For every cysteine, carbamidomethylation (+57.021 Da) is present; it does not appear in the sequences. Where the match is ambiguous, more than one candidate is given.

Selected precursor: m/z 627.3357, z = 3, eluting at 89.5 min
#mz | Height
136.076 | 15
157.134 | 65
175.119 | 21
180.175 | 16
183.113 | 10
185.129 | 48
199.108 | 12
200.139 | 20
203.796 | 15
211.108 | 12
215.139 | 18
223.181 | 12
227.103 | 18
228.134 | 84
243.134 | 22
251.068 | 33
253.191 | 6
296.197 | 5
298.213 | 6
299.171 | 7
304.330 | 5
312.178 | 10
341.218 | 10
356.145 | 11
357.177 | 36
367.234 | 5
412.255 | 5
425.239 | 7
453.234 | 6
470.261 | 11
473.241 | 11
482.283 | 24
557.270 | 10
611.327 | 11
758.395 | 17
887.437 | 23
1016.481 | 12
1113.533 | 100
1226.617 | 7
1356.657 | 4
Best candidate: ALINLEIPEEFEGIHR - confident
Molecular formula: C85H134N22O26
Calculated monoisotopic mass: 1878.9840 Da
Precursor error: +0.7 ppm
Matched intensity: 78%
Backbone bonds with an ion: 12 of 15
Order taken from the database: A1-L2, L5-E6, G13-I14
Fragment assignments: y9 (1113.533); int(IN) (228.134); a2 (157.134); b2 (185.129); int(NLE) (357.177); y4 (482.283); y7 (887.437); int(LE) (243.134); y1 (175.119); int(IN-CO) (200.139); int(LE-CO) (215.139); int(PE) (227.103); y6 (758.395); y8 (1016.481); int(PE-CO) (199.108); int(INLE) (470.261); int(PEE) (356.145); y5 (611.327); int(LIN) (341.218); y2 (312.178); y9^2+ (557.270); y10 (1226.617); b3 (298.213); b4 (412.255)

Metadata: Digestion protease: trypsin. The mass spectrometer was Q Exactive.